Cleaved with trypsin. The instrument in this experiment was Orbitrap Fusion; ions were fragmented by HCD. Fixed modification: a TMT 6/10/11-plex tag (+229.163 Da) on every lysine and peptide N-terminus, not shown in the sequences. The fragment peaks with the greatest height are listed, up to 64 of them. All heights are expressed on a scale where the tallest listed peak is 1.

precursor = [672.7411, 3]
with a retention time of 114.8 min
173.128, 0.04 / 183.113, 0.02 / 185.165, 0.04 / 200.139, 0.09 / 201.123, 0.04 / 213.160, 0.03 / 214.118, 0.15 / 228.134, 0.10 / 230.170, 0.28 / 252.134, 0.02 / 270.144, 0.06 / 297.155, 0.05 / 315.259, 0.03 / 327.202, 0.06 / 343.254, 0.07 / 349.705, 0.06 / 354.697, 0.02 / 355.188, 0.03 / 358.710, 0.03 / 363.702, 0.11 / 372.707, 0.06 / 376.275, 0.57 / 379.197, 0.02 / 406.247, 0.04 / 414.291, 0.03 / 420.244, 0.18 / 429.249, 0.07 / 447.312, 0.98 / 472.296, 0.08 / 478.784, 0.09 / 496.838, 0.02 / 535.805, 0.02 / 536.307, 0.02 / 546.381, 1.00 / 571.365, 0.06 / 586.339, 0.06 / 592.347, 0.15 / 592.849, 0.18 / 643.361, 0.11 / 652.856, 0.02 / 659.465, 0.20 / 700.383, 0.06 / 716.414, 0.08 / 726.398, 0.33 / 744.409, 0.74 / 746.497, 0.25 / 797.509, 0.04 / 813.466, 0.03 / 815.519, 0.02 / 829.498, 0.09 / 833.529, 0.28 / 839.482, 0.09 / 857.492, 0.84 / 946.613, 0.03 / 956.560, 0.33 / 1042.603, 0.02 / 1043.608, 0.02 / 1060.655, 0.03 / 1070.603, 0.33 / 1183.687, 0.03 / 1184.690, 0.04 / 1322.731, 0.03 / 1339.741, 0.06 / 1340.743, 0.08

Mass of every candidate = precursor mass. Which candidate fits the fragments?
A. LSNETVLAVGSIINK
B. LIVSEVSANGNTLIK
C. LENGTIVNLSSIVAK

Candidate C.

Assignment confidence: firm
Peaks accounted for: 173.128: int. LS-CO; 183.113: int. LS-H2O; 185.165: int. IV-CO; 200.139: int. NL-CO; 201.123: int. LS; 213.160: int. IV; 214.118: int. VN; 228.134: int. NL; 230.170: whole tag; 315.259: a1; 327.202: int. IVN; 343.254: b1; 376.275: y1; 447.312: y2; 472.296: b2; 546.381: y3; 571.365: y9-H2O 2+; 586.339: b3; 643.361: b4; 659.465: y4; 716.414: a5; 726.398: b5-H2O; 744.409: b5; 746.497: y5; 815.519: y6-H2O; 829.498: a6; 833.529: y6; 839.482: b6-H2O; 857.492: b6; 946.613: y7; 956.560: b7; 1042.603: a8; 1043.608: a8 M+1; 1060.655: y8; 1070.603: b8; 1183.687: b9; 1184.690: b9 M+1; 1339.741: b11-H2O; 1340.743: b11-H2O M+1